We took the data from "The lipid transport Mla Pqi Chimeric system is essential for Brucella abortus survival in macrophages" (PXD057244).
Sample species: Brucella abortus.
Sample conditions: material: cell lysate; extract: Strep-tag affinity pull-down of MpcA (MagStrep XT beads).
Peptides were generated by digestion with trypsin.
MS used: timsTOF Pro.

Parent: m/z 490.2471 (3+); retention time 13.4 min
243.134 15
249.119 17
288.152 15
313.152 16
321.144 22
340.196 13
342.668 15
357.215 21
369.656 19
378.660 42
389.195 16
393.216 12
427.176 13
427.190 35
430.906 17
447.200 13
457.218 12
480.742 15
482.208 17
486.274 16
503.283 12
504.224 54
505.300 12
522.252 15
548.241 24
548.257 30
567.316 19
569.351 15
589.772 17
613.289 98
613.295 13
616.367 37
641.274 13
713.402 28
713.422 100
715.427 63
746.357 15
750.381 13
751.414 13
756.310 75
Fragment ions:
713.422  y6
613.289  a5
756.310  b6
504.224  b4
378.660  b6 2+
616.367  y5
427.190  b7 2+
548.241  b9 2+
321.144  b5 2+
357.215  y6 2+
369.656  b6-H2O 2+
567.316  int(PIEQV)
288.152  b2
243.134  int(IE)
641.274  b5
503.283  y4
Ranked matches:
1. MRSEHDPIEQVK (high)
Mods: none; Calculated mass: 1467.7140 Da; From protein: Pyruvate dehydrogenase E1 component subunit alpha (pdhA, Q57D10); Protein's organism: Brucella abortus; Neutral mass: 1467.719 Da; Stretches of unproven order: M1-R2, S3-E4, Q10-K12